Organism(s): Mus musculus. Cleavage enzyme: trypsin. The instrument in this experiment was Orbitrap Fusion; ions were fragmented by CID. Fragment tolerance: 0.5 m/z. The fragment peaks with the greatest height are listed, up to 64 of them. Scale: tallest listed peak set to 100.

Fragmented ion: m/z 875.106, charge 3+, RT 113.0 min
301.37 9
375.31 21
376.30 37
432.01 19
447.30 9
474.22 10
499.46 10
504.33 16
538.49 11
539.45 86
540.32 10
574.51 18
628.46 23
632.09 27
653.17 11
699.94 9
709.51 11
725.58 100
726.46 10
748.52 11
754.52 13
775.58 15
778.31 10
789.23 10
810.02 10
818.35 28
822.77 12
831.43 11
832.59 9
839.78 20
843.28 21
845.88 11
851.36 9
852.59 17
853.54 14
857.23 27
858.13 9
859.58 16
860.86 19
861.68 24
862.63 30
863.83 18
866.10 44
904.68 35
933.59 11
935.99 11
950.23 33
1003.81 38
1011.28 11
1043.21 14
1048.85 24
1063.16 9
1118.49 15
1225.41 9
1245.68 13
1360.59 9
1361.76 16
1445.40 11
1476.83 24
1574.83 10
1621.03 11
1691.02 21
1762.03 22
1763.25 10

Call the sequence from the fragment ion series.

Neutral mass 2622.296 Da (precursor m/z 875.106, 3+).

y-ion series, C-terminus onward, starting at 19.018 (water plus a proton):
y1 376.30: +357.28 = K(+229.16)
y2 539.45: +163.15 = Y
y3 725.58: +186.13 = W
y4 862.63: +137.05 = H
y5 933.59: +70.96 = A
y 1621.03: +687.44 = a gap, not read here
End of the y ladder to MH+: 1002.27 = a gap, not read here

b fragments, read from the N-terminus, starting with one proton (1.007):
b1 301.37: +300.36 = A with the terminal +229.16
b3 499.46: +198.09 = possibly P + T, or V + V
b4 628.46: +129.00 = E
b5 775.58: +147.12 = F
b6 904.68: +129.10 = E
b7 1003.81: +99.13 = V
b 1361.76: +357.95 = a gap, not read here
b 1476.83: +115.07 = D
b 1691.02: +214.19 = possibly D + V, or L/I + T
b 1762.03: +71.01 = A

What the steps support is [TMT6plex]-A[198.09 Da]EFEV[357.95 Da]D[214.19 Da]AHWYK[TMT6plex]; they leave the rest open.

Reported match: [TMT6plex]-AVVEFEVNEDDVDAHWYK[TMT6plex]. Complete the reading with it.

198.09 Da is VV, whose residues add up to 198.137.
357.95 Da is NED, whose residues add up to 358.112.
214.19 Da is VD, whose residues add up to 214.095.
Total: 2622.301 Da calculated, 2622.296 Da from the precursor.

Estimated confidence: firm, 99%
Labelled peaks:
  301.37 b_1
  376.30 y_1
  432.01 y_4(2+)
  499.46 b_3
  539.45 y_2
  540.32 y_2 isotope
  628.46 b_4
  632.09 y_8(2+)
  725.58 y_3
  726.46 y_3 isotope
  775.58 b_5
  860.86 y_12(2+)
  862.63 y_4
  863.83 y_4 isotope
  904.68 b_6
  933.59 y_5
  950.23 b_15(2+)
  1003.81 b_7
  1043.21 b_16(2+)
  1063.16 y_15(2+)
  1361.76 b_10
  1476.83 b_11
  1621.03 y_11
  1691.02 b_13
  1762.03 b_14